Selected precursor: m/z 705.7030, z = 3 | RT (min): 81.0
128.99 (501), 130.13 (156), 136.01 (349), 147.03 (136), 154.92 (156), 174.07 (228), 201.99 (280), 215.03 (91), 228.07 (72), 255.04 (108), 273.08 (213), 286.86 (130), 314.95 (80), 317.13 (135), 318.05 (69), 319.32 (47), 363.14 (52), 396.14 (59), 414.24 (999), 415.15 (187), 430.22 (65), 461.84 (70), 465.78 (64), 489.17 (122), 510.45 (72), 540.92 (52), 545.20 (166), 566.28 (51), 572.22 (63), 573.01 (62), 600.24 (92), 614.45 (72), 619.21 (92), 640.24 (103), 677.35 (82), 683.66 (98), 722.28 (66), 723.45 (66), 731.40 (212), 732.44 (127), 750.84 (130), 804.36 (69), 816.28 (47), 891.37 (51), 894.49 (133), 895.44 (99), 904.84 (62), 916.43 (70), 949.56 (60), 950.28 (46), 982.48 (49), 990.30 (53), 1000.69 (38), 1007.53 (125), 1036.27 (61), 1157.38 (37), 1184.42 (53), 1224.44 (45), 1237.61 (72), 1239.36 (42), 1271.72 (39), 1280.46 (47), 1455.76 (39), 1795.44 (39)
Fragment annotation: 147.03 (y1+ +K), 317.13 (y3+ +GL), 414.24 (y4+ +P), 545.20 (y5+ +M), 731.40 (y7+ +SV), 894.49 (y8+ +Y), 1237.61 (y11+ +ETL), 619.21 (y11++), 201.99 (b2+ +NS), 273.08 (b3+ +A), 600.24 (b15+++), 128.99 (y1-H2O+), 396.14 (y4-H2O+), 255.04 (b3-H2O+), 174.07 (a2+), 722.28 (a6+), 683.66 (y12++ or b11-H2O++), 1007.53 (y9+ or b8+), 136.01 (Imm-Y), 415.15 (y4+ isotope), 732.44 (y7+ isotope)
Top hit: NSAYKWKETLYSVMPGLK
Conf.: 99%
Calculated mass: 2114.0870 Da
Share of listed intensity explained: 60%
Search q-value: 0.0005
Protein: Inter-alpha-trypsin inhibitor heavy chain H4 (ITIH4, Q3T052)
Location: 795-812
Taxon: Bos taurus
Measured neutral mass: 2114.087 Da
Residues whose order the peaks leave open: N1-S2, Y4-K7, E8-L10, S12-V13, G16-L17

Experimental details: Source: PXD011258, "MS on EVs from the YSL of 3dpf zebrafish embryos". Species: Danio rerio. Digestion enzyme: trypsin. Fragment spectra were generated by HCD and measured on LTQ Orbitrap. The fragment scans are low resolution (about ±0.5 m/z).